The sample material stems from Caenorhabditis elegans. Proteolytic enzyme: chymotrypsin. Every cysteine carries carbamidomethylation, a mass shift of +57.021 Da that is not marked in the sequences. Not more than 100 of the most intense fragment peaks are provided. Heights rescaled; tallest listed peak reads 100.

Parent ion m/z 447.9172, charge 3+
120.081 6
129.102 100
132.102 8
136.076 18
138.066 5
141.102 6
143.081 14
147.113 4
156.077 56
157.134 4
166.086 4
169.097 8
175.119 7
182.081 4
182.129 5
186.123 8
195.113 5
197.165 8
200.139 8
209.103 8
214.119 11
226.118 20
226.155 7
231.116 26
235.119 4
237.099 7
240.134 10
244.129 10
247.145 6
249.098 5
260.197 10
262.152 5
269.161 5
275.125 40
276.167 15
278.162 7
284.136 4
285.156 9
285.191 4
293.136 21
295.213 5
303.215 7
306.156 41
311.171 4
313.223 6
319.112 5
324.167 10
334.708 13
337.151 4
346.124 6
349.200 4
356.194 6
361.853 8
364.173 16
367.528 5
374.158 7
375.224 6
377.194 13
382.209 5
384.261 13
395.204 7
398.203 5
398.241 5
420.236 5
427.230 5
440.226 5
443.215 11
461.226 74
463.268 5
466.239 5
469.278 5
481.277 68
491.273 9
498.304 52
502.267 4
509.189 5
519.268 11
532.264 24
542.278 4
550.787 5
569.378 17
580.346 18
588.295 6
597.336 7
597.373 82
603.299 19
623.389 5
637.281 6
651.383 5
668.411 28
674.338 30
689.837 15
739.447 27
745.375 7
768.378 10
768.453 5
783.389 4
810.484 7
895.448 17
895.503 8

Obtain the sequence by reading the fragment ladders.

A precursor at m/z 447.9172 with charge 3+ means a neutral mass of 1340.730 Da.

y fragments, read from the C-terminus, starting with one water and one proton (19.018):
y1 156.077: +137.059 = H
y2 293.136: +137.059 = H
y3 364.173: +71.037 = A
y4 461.226: +97.053 = P
y5 532.264: +71.038 = A
y6 603.299: +71.035 = A
y7 674.338: +71.039 = A
y8 745.375: +71.037 = A
What remains between the final y ion and the whole peptide (MH+)? 596.36 = an open gap

Stepping through the b ions from the N-terminus, beginning from a proton (1.007):
b2 200.139: +199.132 = a gap, perhaps A + K
b3 313.223: +113.084 = L/I
b4 384.261: +71.038 = A
b5 498.304: +114.043 = N
b6 597.373: +99.069 = V
b7 668.411: +71.038 = A
b8 739.447: +71.036 = A
b9 810.484: +71.037 = A

Sequence with mass gaps: <gap 199.132>LANVAAAAPAHH. Each L may be isoleucine.

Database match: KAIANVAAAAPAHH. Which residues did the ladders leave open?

Gap 199.132 -> KA (199.132)
Peptide mass: 1340.731 Da (calculated).

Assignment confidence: very high
Peak identities: 156.08 (y1+), 293.14 (y2+), 364.17 (y3+), 461.23 (y4+), 231.12 (y4++), 532.26 (y5+), 603.30 (y6+), 674.34 (y7+), 745.38 (y8+), 200.14 (b2+), 313.22 (b3+), 384.26 (b4+), 498.30 (b5+), 597.37 (b6+), 668.41 (b7+), 334.71 (b7++), 739.45 (b8+), 810.48 (b9+), 138.07 (y1-H2O+), 275.13 (y2-H2O+), 443.22 (y4-H2O+), 182.13 (b2-H2O+), 295.21 (b3-H2O+), 481.28 (b5-NH3+), 580.35 (b6-NH3+), 651.38 (b7-NH3+), 569.38 (a6+), 141.10 (int. AP-CO), 143.08 (int. AA), 169.10 (int. AP), 186.12 (int. NV-CO), 209.10 (int. AH), 214.12 (int. NV), 240.13 (int. AAP), 285.16 (int. ANV), 306.16 (int. PAH), 311.17 (int. AAAP), 356.19 (int. ANVA), 377.19 (int. APAH), 398.24 (int. IANV)